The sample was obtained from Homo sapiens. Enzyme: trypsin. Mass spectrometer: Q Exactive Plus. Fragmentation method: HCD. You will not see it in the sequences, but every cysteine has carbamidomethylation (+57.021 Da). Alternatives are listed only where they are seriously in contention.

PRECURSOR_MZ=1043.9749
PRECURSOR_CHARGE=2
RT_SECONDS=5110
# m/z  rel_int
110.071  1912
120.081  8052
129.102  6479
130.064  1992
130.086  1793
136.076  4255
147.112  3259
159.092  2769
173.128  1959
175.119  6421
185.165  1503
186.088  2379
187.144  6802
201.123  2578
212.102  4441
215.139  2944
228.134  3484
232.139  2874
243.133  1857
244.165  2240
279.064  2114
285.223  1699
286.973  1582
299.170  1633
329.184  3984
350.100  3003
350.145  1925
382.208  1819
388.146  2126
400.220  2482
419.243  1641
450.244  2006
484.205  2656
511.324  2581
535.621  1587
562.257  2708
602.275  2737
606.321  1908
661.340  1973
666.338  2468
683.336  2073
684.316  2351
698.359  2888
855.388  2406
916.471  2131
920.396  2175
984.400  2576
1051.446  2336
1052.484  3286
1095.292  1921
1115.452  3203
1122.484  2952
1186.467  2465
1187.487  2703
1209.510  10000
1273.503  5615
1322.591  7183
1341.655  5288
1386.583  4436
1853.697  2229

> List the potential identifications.
TLNASDVLSAMEEM[+15.9949]EFQR
Probability correct: 0.95

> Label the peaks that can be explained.
imm F (120.081), y1 (175.119), a2 (187.144), b2 (215.139), internal LNA (299.170), b3 (329.184), b4-H2O (382.208), internal NASD (388.146), b4 (400.220), y3 (450.244), y4-NH3 (562.257), b6 (602.275), b7-H2O (683.336), b7-NH3 (684.316), y7 (984.400), y8-CH4SO (1051.446), y8 (1115.452), y9-CH4SO (1122.484), y9 (1186.467), y10-CH4SO (1209.510), y10 (1273.503), y11-CH4SO (1322.591), y11 (1386.583)